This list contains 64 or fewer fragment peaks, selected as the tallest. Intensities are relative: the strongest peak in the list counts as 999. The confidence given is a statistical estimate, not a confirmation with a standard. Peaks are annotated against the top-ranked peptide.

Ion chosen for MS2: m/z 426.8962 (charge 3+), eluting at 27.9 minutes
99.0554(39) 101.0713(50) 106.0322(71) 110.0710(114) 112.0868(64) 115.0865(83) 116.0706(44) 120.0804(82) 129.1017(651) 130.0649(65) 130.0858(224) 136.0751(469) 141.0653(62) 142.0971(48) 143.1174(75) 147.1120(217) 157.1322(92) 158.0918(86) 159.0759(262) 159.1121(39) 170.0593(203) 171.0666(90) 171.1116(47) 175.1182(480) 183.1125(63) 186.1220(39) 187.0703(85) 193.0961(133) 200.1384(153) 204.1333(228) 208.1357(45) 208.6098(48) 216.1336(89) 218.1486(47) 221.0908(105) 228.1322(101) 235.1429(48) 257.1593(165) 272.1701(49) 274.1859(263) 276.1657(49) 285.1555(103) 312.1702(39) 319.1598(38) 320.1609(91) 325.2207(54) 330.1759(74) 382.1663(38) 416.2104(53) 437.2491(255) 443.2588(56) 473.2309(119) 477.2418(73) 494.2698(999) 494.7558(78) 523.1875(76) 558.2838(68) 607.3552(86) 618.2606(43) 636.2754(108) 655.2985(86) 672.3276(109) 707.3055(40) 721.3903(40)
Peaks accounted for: 175.12: y1 | 274.19: y2 | 437.25: y3 | 494.27: y4 | 607.36: y5 | 721.39: y6 | 216.13: b2 | 330.18: b3 | 443.26: b4 | 558.28: b5 | 672.33: b6 | 158.09: y1-NH3 | 257.16: y2-NH3 | 477.24: y4-NH3 | 655.30: b6-NH3 | 143.12: int(LG-CO) | 171.11: int(LG) | 193.10: int(GY-CO) | 200.14: int(NI-CO) | 221.09: int(GY) | 228.13: int(NI) | 285.16: int(NLG) | 320.16: int(GYV) | 112.09: R-NH3 immonium | 136.08: Y immonium
Potential peptides:
* SKNIDNLGYVR (0.99)
Modifications: none
Formula: C55H91N17O18
Matched intensity: 53%
Backbone bonds with an ion: 9 of 10
Order taken from the database: S1-K2

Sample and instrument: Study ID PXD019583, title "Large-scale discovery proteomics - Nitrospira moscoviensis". The biological source of the sample is Nitrospira moscoviensis. The sample: run type: fraction series; strain: M-1; genome: NZ_CP011801.1; material: cells; medium: NOB mineral salts medium with nitrite; setting: membrane bioreactor, steady state; extract: soluble protein fraction, high pH reversed-phase fractionated; fraction: high pH fraction 3. Proteins were subjected to digestion with trypsin. MS used: Q Exactive.